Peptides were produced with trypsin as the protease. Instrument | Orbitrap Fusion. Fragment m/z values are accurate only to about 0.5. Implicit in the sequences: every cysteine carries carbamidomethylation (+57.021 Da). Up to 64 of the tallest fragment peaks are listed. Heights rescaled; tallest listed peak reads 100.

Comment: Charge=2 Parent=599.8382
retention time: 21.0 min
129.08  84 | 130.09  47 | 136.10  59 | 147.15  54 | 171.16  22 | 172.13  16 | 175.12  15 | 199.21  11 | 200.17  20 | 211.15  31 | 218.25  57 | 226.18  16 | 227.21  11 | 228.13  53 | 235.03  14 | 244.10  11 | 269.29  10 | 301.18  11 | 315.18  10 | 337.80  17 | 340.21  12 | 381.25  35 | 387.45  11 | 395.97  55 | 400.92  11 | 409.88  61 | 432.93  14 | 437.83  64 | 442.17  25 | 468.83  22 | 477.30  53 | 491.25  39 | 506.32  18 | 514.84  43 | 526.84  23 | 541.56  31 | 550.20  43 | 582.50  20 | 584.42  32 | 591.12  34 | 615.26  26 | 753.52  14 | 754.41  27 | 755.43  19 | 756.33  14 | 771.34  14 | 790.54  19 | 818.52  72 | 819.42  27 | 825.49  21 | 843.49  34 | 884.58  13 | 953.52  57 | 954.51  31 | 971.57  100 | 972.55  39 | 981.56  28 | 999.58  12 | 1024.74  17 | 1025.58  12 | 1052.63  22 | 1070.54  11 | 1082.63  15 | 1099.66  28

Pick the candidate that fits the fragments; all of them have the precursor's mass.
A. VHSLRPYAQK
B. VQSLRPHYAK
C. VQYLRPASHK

Which one? B, VQSLRPHYAK.

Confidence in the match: 0.99
Interpreted peaks: y1-H2O = 129.08; Imm-Y = 136.10; y1 = 147.15; a2 or y2-H2O = 200.17; b2-NH3 = 211.15; y2 = 218.25; b2 = 228.13; b3 = 315.18; y3 = 381.25; b7(2+) = 409.88; b8(2+) = 491.25; b9(2+) = 526.84; b5 = 584.42; p-H2O(2+) = 591.12; y5 = 615.26; y6-NH3 = 754.41; y6 = 771.34; a7 = 790.54; b7 = 818.52; b7 iso1 = 819.42; y7 = 884.58; y8 = 971.57; y8 iso1 = 972.55; b8 = 981.56; b9 = 1052.63; y9-NH3 = 1082.63; y9 = 1099.66